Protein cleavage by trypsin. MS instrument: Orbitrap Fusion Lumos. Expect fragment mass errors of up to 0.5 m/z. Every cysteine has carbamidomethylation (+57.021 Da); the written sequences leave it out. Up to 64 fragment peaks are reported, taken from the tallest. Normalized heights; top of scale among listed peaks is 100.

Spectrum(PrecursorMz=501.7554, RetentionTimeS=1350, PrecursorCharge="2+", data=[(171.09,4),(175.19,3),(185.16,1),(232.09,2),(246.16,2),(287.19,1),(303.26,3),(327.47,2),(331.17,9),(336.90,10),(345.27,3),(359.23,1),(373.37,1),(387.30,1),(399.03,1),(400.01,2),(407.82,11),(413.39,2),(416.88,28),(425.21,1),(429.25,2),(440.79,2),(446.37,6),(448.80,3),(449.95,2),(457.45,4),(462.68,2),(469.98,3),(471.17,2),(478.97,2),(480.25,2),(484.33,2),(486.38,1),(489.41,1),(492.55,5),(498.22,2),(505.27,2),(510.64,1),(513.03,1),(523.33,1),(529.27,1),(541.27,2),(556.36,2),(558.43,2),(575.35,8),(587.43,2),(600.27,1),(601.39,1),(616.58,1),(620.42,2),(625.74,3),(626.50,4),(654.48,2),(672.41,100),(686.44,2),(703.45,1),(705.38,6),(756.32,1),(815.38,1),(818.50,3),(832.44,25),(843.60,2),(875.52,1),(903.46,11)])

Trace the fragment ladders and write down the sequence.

Precursor (2+) at m/z 501.7554: neutral mass 1001.496 Da.

y series, C-terminal residue first, counted from water plus a proton (19.018):
y1 175.19: +156.17 = R
y2 246.16: +70.97 = A
y3 345.27: +99.11 = V
y4 446.37: +101.10 = T
y5 575.35: +128.98 = E
y6 672.41: +97.06 = P
y7 832.44: +160.03 = C(+57.02)
y8 903.46: +71.02 = A
What is left from the last y ion to MH+: 99.04 = V

The b ions, taken from the N-terminus, build up from a proton (1.007):
b2 171.09: +170.08 = maybe A + V, or G + L/I; order not shown
b3 331.17: +160.08 = C(+57.02)

matched_peptide = VACPETVAR; calculated_mass = 1001.496 Da.

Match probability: 99%
What each peak is: 672.41 y6, 416.88 y7++, 832.44 y7, 407.82 y7-H2O++, 903.46 y8, 336.90 y6++, 331.17 b3, 575.35 y5, 446.37 y4, 171.09 b2, 345.27 y3, 303.26 a3, 175.19 y1, 246.16 y2